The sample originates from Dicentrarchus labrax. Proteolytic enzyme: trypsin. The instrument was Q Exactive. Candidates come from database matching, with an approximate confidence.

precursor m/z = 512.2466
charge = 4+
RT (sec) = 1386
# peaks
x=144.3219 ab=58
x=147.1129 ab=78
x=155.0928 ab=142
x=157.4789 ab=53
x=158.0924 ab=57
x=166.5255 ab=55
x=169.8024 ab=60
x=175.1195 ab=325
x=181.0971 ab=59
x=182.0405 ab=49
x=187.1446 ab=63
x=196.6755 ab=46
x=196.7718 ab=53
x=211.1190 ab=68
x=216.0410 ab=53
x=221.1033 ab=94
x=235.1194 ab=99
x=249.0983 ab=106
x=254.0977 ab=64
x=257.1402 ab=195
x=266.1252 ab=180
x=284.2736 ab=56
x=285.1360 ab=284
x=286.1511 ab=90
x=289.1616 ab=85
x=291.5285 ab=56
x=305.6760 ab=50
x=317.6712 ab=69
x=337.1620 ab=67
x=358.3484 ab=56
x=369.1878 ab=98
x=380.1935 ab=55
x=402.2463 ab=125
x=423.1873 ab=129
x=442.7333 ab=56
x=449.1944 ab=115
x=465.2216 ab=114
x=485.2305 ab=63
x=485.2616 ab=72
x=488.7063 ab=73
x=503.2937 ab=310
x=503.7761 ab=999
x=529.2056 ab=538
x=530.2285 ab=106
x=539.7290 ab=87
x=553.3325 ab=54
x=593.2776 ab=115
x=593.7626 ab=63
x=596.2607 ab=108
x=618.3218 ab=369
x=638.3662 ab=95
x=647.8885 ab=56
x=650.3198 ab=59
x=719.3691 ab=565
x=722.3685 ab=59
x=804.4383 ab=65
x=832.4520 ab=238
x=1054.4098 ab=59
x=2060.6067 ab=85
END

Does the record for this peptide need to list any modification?
None.

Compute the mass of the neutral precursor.
2044.957 Da = 4 × (m/z − 1.00728).

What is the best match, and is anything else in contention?
HQAQQHDMTHLTDTVQR
Match probability: 0.99

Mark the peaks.
158.0924 (y1-17) | 175.1195 (y1) | 249.0983 (b2-17) | 266.1252 (b2) | 286.1511 (y2-17) | 337.1620 (b3) | 402.2463 (y3) | 423.1873 (b7^2) | 465.2216 (b4) | 485.2305 (y12^3) | 485.2616 (y8^2) | 488.7063 (b8^2) | 503.2937 (y4) | 530.2285 (b9-18^2) | 593.2776 (b5) | 618.3218 (y5) | 719.3691 (y6) | 832.4520 (y7)

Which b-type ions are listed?
b2, b3, b4, b5, b7 and b8.